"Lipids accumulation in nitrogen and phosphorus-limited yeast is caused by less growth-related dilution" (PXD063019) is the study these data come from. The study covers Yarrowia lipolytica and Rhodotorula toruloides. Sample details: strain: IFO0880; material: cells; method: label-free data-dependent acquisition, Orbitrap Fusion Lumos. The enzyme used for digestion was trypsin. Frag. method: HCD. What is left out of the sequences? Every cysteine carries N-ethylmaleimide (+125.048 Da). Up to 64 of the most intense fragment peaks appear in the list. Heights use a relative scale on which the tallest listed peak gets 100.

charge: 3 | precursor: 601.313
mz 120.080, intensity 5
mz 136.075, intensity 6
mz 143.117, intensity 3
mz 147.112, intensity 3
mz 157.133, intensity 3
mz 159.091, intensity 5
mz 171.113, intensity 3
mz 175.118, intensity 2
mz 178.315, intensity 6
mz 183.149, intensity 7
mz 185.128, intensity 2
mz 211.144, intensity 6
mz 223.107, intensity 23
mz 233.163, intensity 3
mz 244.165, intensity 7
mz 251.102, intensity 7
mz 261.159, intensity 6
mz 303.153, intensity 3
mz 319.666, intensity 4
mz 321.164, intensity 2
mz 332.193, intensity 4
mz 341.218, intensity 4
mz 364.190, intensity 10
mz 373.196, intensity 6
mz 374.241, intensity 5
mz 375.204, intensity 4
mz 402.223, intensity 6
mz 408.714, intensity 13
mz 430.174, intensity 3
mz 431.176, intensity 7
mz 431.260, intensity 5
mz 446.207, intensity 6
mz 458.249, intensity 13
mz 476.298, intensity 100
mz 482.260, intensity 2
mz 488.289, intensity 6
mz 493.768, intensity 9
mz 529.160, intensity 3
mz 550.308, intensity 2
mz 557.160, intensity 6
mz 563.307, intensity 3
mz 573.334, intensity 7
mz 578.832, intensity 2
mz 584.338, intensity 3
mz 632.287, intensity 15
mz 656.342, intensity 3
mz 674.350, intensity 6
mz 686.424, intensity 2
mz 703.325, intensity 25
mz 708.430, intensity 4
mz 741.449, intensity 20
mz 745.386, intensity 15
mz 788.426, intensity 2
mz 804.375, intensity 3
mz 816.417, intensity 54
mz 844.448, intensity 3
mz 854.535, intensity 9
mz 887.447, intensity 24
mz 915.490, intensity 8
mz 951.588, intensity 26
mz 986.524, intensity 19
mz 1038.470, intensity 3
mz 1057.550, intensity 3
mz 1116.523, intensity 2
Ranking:
1. RLDSTTAAVALAWCAK - very strong
PTMs: only the fixed ones
Chemical formula: C79H128N22O24S
Calculated mass: 1800.9193 Da
Matched intensity: 43%
Backbone bonds with an ion: 9 of 15
Measured neutral mass: 1800.917 Da
Fragment matches: b8 = 816.417, y5 = 703.325, y7 = 887.447, b10 = 986.524, y4 = 632.287, b7 = 745.386, b8++ = 408.714, b9++ = 458.249, b7-H2O++ = 364.190, b10++ = 493.768, b9 = 915.490, y3 = 446.207, b6 = 674.350, b7++ = 373.196, immonium W = 159.091, int AV = 171.113, b6-H2O = 656.342, int AL-CO = 157.133, y1 = 147.112, y9 = 1057.550, int AV-CO = 143.117, int AL = 185.128, a8 = 788.426, b11++ = 550.308